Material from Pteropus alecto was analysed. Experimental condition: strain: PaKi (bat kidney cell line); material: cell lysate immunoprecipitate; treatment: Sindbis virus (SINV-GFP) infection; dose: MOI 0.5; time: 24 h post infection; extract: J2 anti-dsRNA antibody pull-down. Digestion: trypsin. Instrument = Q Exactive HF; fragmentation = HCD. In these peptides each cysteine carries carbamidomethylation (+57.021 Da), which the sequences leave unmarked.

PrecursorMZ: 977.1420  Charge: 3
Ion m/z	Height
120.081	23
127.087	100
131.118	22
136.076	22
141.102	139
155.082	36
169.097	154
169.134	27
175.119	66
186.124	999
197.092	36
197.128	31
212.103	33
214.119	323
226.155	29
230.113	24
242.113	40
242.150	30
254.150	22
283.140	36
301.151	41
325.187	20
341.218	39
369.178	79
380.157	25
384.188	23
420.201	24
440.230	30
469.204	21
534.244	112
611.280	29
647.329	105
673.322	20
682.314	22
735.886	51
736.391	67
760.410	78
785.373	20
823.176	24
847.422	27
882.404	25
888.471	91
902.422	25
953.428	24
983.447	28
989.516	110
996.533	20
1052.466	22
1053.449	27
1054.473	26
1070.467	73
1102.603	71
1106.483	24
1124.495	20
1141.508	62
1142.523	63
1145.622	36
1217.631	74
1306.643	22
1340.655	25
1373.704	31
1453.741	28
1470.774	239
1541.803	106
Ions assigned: [(175.119, "y1"), (420.201, "y3"), (534.244, "y4"), (647.329, "y5"), (760.410, "y6"), (888.471, "y7"), (989.516, "y8"), (1102.603, "y9"), (1217.631, "y10"), (214.119, "b2"), (197.092, "b2-NH3"), (469.204, "b5-NH3"), (682.314, "b7-H2O"), (186.124, "a2"), (127.087, "internal PG-CO"), (141.102, "internal AP-CO"), (155.082, "internal PG"), (169.097, "internal AP"), (212.103, "internal TQ-H2O"), (230.113, "internal TQ"), (242.150, "internal QL"), (341.218, "internal LLN")]
Rank 1: NVNTGDVNVEM[Oxidation]NAAPGIDLTQLLNNMR (moderate); else NVNTGDVNVEMNAAP[Oxidation]GIDLTQLLNNMR (very low)
Localization is not certain.
Taxon: Pteropus alecto